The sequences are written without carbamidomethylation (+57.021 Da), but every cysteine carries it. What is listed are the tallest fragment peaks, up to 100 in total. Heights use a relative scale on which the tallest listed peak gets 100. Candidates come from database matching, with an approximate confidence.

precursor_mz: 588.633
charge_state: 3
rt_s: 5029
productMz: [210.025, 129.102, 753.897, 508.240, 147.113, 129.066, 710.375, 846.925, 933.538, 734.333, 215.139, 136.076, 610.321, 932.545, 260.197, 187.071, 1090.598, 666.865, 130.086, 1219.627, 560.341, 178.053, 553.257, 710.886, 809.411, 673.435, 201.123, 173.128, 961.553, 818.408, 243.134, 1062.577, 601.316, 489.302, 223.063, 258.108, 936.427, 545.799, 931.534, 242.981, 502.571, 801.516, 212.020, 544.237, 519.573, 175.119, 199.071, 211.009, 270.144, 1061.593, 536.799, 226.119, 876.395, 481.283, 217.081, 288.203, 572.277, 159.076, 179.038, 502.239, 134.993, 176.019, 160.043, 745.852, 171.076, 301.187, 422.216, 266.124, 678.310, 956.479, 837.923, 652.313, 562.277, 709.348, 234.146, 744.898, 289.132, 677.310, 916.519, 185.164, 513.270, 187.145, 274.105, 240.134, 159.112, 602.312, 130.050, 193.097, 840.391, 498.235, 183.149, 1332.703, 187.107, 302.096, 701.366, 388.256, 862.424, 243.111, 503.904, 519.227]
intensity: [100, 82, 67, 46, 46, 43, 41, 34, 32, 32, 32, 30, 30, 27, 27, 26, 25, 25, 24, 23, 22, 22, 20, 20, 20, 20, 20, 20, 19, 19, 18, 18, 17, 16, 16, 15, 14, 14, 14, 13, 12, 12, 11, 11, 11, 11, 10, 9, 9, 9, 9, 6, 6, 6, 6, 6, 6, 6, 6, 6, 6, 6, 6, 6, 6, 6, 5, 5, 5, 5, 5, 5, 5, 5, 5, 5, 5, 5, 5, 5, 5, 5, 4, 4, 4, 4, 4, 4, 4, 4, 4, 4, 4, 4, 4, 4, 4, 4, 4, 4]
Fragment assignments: 147.11 (y_1), 260.20 (y_2), 388.26 (y_3), 489.30 (y_4), 560.34 (y_5), 673.44 (y_6), 801.52 (y_7), 961.55 (y_8), 481.28 (y_8 2+), 1090.60 (y_9), 545.80 (y_9 2+), 1219.63 (y_10), 610.32 (y_10 2+), 1332.70 (y_11), 666.87 (y_11 2+), 710.38 (y_12 2+), 753.90 (y_13 2+), 818.41 (y_14 2+), 846.93 (y_15 2+), 129.07 (b_2), 258.11 (b_3), 129.10 (y_1-H2O), 130.09 (y_1-NH3), 536.80 (y_9-H2O 2+), 601.32 (y_10-H2O 2+), 701.37 (y_12-H2O 2+), 744.90 (y_13-H2O 2+), 809.41 (y_14-H2O 2+), 837.92 (y_15-H2O 2+), 274.11 (internal GES)
Proposed sequence: AGESSLEECKLATQLK 99%
Formula: C73H126N20O28S
Theoretical neutral mass: 1762.8771 Da
Share of listed intensity explained: 45%
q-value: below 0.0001
From protein: Large ribosomal subunit protein eL13 (RpL13, P41126)
Organism: Drosophila melanogaster
Neutral mass: 1762.877 Da

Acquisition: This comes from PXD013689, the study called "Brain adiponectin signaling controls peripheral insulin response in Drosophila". Sampled organism(s): Drosophila melanogaster. The proteins were cleaved with trypsin. Mass spectrometer: Q Exactive.